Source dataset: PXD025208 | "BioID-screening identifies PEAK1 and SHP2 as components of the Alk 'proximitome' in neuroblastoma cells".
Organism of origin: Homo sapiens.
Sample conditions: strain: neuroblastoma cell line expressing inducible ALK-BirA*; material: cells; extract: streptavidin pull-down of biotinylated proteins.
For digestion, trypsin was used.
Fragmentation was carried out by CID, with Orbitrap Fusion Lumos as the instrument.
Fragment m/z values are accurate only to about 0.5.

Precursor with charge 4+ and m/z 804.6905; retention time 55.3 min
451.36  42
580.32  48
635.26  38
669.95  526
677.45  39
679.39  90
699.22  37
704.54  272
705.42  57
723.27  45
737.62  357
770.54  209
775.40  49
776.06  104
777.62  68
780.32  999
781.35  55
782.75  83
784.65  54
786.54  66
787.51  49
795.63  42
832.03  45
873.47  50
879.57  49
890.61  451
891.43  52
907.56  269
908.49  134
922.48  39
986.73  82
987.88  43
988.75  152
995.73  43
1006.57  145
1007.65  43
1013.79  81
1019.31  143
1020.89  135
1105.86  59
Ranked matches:
1) (tmtpro)-NTETSK(tmtpro)S(ph)PEK(tmtpro)DVPMVEK(tmtpro) (confidence 80%)
2) (tmtpro)-NTETS(ph)K(tmtpro)SPEK(tmtpro)DVPMVEK(tmtpro) (confidence 5%)
Localization is not certain.
Protein: AP-3 complex subunit delta-1 (AP3D1, O14617)
Location: 823-839
Protein's organism: Homo sapiens
Precursor neutral mass: 3214.733 Da
Peak annotations for the first candidate:
* 451.36 = y1
* 580.32 = y2
* 669.95 = b7-98^2+
* 679.39 = y3
* 737.62 = b11^3+
* 777.62 = y8^2+
* 780.32 = parent-98^4+
* 782.75 = b9-98^2+
* 832.03 = b9^2+
* 890.61 = y10^2+
* 907.56 = y5
* 908.49 = y5 M+1
* 1006.57 = y6
* 1007.65 = y6 M+1